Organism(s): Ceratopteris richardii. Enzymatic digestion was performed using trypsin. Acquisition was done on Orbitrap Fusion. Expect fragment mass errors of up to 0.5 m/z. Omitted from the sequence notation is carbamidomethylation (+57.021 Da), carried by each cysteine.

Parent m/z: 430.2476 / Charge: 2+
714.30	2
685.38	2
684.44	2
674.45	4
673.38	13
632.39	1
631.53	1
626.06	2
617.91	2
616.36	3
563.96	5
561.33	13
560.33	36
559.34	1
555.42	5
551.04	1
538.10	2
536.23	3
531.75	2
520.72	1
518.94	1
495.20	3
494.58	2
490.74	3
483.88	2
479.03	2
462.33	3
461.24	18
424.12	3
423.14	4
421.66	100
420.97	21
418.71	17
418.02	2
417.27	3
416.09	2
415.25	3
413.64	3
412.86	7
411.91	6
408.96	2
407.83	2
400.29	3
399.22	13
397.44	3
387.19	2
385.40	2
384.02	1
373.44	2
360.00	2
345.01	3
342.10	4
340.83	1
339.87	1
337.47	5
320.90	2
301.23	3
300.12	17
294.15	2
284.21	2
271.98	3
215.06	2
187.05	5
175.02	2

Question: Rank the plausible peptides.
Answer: DAIVGAVSK
Conf.: 0.85

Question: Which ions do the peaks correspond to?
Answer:
187.05: b2
300.12: b3
399.22: b4
400.29: b4 13C
421.66: precursor-H2O^2+
461.24: y5
462.33: y5 13C
560.33: y6
561.33: y6 13C
673.38: y7
674.45: y7 13C

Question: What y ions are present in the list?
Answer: y5, y6 and y7.